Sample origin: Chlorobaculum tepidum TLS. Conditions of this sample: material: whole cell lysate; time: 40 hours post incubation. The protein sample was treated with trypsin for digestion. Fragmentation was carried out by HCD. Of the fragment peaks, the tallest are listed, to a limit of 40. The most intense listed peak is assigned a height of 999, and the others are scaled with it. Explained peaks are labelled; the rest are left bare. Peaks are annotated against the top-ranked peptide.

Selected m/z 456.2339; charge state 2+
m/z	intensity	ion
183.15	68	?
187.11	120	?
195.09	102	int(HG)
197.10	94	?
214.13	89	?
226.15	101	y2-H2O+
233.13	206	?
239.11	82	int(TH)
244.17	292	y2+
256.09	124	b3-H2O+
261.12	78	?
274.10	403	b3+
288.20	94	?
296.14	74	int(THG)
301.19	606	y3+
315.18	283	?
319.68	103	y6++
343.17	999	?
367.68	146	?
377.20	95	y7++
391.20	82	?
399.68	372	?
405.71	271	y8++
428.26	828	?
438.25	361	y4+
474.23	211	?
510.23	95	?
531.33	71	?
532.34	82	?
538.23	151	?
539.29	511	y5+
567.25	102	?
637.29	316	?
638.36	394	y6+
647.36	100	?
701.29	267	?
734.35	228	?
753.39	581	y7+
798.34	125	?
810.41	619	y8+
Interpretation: TGDVTHGPK
Estimated confidence: high, 99%
PTMs: none; Molecular formula: C38H62N12O14; Calculated mass: 910.4508 Da; Share of listed intensity explained: 48%; Cleavages seen: 7 of 8; Peptide ends: one end was not made by the enzyme